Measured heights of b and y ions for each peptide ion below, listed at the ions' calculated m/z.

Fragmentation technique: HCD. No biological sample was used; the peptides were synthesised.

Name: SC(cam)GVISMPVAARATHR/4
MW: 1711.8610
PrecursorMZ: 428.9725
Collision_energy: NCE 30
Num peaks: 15
175.1190 11 y1+
248.0699 5 b2+
305.0914 6 b3+
326.8579 24 y9+++
356.2041 2 y6++
391.7226 17 y7++
404.1598 7 b4+
413.2256 1 y3+
441.2568 20 y8++
489.7832 100 y9++
517.2439 3 b5+
555.3035 4 y10++
598.8195 9 y11++
604.2759 3 b6+
655.3615 3 y12++

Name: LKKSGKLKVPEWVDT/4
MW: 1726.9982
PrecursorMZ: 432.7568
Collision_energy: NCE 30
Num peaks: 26
120.0655 100 y1+
235.0925 18 y2+
242.1863 27 b2+
295.2078 1 b8+++
321.7185 7 b6++
328.2306 14 b9+++
360.5815 4 b10+++
370.2813 5 b3+
378.2605 2 b7++
403.5957 16 b11+++
442.3080 7 b8++
457.3133 5 b4+
465.6221 41 b12+++
491.8422 21 b9++
498.6449 9 b13+++
514.3348 6 b5+
536.9872 7 b14+++
540.3686 3 b10++
543.7951 5 y9++
604.8899 56 b11++
642.4297 13 b6+
697.9296 70 b12++
747.4637 3 b13++
755.5138 4 b7+
883.6088 2 b8+
982.6772 7 b9+

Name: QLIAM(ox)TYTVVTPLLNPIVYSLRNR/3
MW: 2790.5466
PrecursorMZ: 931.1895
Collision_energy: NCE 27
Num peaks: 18
175.1190 12 y1+
242.1499 49 b2+
355.2340 40 b3+
426.2711 7 b4+
559.3275 7 y9++
573.3065 8 b5+
616.3489 9 y10++
674.3542 7 b6+
777.9594 47 y13++
828.4832 52 y14++
878.0174 96 y15++
927.5516 49 y16++
978.0754 100 y17++
1059.6072 57 y18++
1110.1310 76 y19++
1183.6487 31 y20++
1219.1672 72 y21++
1275.7092 36 y22++

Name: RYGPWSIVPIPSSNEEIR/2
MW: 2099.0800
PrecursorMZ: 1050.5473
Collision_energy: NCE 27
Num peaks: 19
175.1190 59 y1+
288.2030 100 y2+
320.1717 10 b2+
417.2456 15 y3+
660.3253 7 b5+
660.3311 7 y5+
747.3573 12 b6+
747.3632 12 y6+
860.4413 8 b7+
959.5098 48 b8+
1141.5848 19 y10+
1169.6466 30 b10+
1240.6532 13 y11+
1353.7313 8 b12+
1353.7373 8 y12+
1683.8489 12 b15+
1780.9229 9 y16+
1812.8915 42 b16+
1925.9756 18 b17+

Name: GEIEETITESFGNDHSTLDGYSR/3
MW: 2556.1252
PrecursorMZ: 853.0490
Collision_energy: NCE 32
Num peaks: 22
175.1190 27 y1+
187.0713 54 b2+
300.1554 33 b3+
429.1980 25 b4+
482.2358 80 y4+
597.2627 30 y5+
661.2920 13 y12++
710.3468 14 y6+
734.8262 13 y13++
778.3422 57 y14++
811.3945 31 y7+
842.8635 37 y15++
893.3874 100 y16++
898.4265 42 y8+
949.9294 34 y17++
1000.4532 54 y18++
1035.4854 32 y9+
1064.9745 29 y19++
1129.4958 31 y20++
1150.5123 27 y10+
1321.5768 30 y12+
1555.6771 11 y14+

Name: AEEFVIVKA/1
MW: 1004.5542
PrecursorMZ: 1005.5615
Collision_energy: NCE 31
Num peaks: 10
201.0870 33 b2+
218.1499 22 y2+
317.2183 16 y3+
330.1296 47 b3+
430.3024 23 y4+
477.1980 82 b4+
529.3708 8 y5+
576.2664 100 b5+
689.3505 41 b6+
788.4189 10 b7+

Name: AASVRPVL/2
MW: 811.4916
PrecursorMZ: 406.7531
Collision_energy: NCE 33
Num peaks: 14
132.1019 11 y1+
143.0815 23 b2+
230.1135 2 b3+
231.1703 1 y2+
243.1452 1 b5++
291.6715 1 b6++
328.2231 8 y3+
371.2345 1 y7++
484.3242 14 y4+
485.2831 2 b5+
583.3926 17 y5+
670.4246 100 y6+
681.4042 5 b7+
741.4617 20 y7+

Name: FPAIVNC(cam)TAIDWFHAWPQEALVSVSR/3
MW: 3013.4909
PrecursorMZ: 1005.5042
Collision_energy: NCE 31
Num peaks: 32
175.1190 11 y1+
245.1284 25 b2+
262.1510 3 y2+
316.1656 48 b3+
361.2194 3 y3+
429.2496 26 b4+
448.2514 6 y4+
528.3181 10 b5+
547.3198 5 y5+
636.3408 5 y11++
731.4410 5 y7+
740.3888 11 y13++
802.3916 3 b7+
813.9230 3 y14++
836.9007 16 b14++
860.4836 5 y8+
872.4193 19 b15++
906.9626 9 y15++
964.4761 8 y16++
965.4589 9 b16++
974.4764 8 b9+
1085.5950 100 y10+
1107.0605 8 y19++
1187.0759 8 y20++
1202.5874 9 b11+
1244.0973 28 y21++
1271.6743 43 y11+
1293.6316 22 y22++
1342.7114 25 y12+
1385.6921 10 y24++
1479.7703 12 y13+
1626.8387 7 y14+

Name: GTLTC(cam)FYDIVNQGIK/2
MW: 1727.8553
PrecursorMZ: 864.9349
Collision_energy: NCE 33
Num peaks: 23
147.1128 15 y1+
159.0764 13 b2+
260.1969 5 y2+
272.1605 9 b3+
317.2183 28 y3+
373.2082 33 b4+
445.2769 26 y4+
533.2388 5 b5+
559.3198 85 y5+
658.3882 69 y6+
678.8345 3 y11++
680.3073 4 b6+
729.3583 1 y12++
771.4723 50 y7+
843.3705 2 b7+
886.4993 83 y8+
958.3975 2 b8+
1049.5626 100 y9+
1071.4816 1 b9+
1196.6310 74 y10+
1356.6616 43 y11+
1457.7094 19 y12+
1570.7933 2 y13+

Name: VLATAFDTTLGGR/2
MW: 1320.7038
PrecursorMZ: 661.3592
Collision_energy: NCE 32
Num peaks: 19
175.1190 3 y1+
213.1598 80 b2+
232.1404 3 y2+
284.1969 21 b3+
289.1619 14 y3+
385.2445 6 b4+
402.2459 8 y4+
433.7220 1 y8++
456.2816 3 b5+
503.2936 11 y5+
519.7643 1 y10++
604.3413 47 y6+
719.3682 50 y7+
866.4366 94 y8+
920.4724 1 b9+
937.4738 62 y9+
1038.5215 63 y10+
1109.5586 100 y11+
1222.6426 5 y12+

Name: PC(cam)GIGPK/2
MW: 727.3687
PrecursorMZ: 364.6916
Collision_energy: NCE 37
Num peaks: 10
147.1128 21 y1+
244.1656 52 y2+
258.0907 19 b2+
301.1870 100 y3+
315.1122 29 b3+
414.2711 12 y4+
428.1962 4 b4+
471.2926 23 y5+
485.2177 8 b5+
631.3232 50 y6+

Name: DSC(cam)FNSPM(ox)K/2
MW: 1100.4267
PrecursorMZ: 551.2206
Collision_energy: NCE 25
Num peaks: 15
147.1128 14 y1+
203.0663 27 b2+
294.1482 6 y2+
363.0969 31 b3+
391.2010 45 y3+
450.1911 100 y7++
478.2330 46 y4+
493.7072 15 y8++
510.1653 4 b4+
592.2759 68 y5+
624.2083 6 b5+
711.2403 10 b6+
739.3444 100 y6+
899.3750 48 y7+
955.3284 4 b8+

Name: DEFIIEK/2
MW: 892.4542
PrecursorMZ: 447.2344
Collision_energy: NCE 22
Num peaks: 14
147.1128 7 y1+
245.0768 51 b2+
251.6654 1 y4++
276.1554 11 y2+
325.1996 4 y5++
389.2395 23 y3+
389.7209 1 y6++
392.1452 11 b3+
502.3235 25 y4+
505.2293 4 b4+
618.3134 1 b5+
649.3920 100 y5+
747.3560 1 b6+
778.4345 2 y6+

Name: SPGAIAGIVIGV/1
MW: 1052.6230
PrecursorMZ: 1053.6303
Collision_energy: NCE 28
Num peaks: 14
242.1135 1 b3+
288.1918 4 y3+
313.1506 10 b4+
387.2602 1 y4+
426.2347 27 b5+
497.2718 21 b6+
554.2933 35 b7+
628.4028 5 y7+
667.3774 91 b8+
741.4869 2 y8+
766.4457 100 b9+
879.5298 47 b10+
936.5513 9 b11+
966.5983 1 y11+